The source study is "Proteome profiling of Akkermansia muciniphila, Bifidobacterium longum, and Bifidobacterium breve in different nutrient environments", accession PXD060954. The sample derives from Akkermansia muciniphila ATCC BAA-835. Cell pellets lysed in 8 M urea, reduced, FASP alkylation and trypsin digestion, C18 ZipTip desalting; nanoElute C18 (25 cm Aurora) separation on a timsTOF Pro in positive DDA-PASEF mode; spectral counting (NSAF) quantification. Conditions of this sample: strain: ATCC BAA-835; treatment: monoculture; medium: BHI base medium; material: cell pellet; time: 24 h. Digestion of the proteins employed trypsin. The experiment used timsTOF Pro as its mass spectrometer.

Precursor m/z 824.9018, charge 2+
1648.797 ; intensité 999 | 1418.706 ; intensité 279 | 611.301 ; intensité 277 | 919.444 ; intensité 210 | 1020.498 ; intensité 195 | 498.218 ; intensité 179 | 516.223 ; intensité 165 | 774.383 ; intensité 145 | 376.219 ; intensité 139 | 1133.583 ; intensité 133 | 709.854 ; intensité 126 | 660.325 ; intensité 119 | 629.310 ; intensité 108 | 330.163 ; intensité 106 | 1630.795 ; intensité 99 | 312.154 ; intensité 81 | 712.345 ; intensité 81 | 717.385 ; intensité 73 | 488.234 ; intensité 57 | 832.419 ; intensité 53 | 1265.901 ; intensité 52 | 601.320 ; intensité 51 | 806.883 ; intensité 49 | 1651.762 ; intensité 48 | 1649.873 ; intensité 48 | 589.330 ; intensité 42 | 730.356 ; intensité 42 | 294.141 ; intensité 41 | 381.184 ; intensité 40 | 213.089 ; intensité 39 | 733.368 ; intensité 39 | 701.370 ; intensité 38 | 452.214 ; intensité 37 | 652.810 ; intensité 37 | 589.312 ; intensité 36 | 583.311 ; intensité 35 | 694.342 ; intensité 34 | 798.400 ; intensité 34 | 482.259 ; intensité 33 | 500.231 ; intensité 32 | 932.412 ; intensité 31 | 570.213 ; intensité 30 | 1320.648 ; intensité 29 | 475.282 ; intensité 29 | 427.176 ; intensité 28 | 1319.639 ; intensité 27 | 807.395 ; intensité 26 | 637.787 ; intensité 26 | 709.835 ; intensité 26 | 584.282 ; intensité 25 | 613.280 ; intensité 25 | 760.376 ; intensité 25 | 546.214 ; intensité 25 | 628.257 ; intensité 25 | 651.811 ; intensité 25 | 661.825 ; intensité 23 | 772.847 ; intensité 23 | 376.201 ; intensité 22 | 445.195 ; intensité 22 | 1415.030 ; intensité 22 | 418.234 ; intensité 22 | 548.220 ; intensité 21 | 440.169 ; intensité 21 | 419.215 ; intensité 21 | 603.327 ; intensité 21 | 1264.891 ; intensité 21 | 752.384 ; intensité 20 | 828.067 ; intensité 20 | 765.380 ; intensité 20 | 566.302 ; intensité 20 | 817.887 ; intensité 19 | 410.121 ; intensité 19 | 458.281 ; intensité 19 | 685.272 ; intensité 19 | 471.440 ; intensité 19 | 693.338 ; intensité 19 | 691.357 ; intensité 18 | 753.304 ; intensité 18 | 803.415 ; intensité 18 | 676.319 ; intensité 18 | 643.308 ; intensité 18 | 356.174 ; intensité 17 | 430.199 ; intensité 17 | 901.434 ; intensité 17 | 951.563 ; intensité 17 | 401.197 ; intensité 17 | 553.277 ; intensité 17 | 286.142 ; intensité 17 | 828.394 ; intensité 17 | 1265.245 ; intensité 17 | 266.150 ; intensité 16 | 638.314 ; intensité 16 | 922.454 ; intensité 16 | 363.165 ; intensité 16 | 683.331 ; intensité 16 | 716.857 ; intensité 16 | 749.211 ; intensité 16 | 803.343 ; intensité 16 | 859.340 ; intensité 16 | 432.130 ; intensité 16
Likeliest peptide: ETVN(deam)ALTSDQNVTQK - confident
Mods: deamidation on N4
Theoretical neutral mass: 1647.7952 Da
Precursor mass error: -3.7 ppm
Matched intensity: 67%
Bonds covered: 12 of 14
Protein match: Uncharacterized protein (Amuc_1569, B2ULK3)
Protein positions: 23-37
Species: Akkermansia muciniphila
Precursor neutral mass: 1647.789 Da
Peaks accounted for:
b2-H2O+ 213.089
b3-H2O+ 312.154
b3+ 330.163
y3+ 376.219
b4-H2O+ 427.176
b4+ 445.195
y4+ 475.282
a5+ 488.234
b5-H2O+ 498.218
b5+ 516.223
y5+ 589.330
a6+ 601.320
b6-H2O+ 611.301
b6+ 629.310
y12-NH3++ 651.811
y12++ 660.325
y13++ 709.854
b7-H2O+ 712.345
y6+ 717.385
b7+ 730.356
y14++ 760.376
y7+ 832.419
y8-H2O+ 901.434
y8+ 919.444
b9+ 932.412
y9+ 1020.498
y10+ 1133.583
y12+ 1319.639
y12+ M+1 1320.648
y13+ 1418.706
precursor+ 1648.797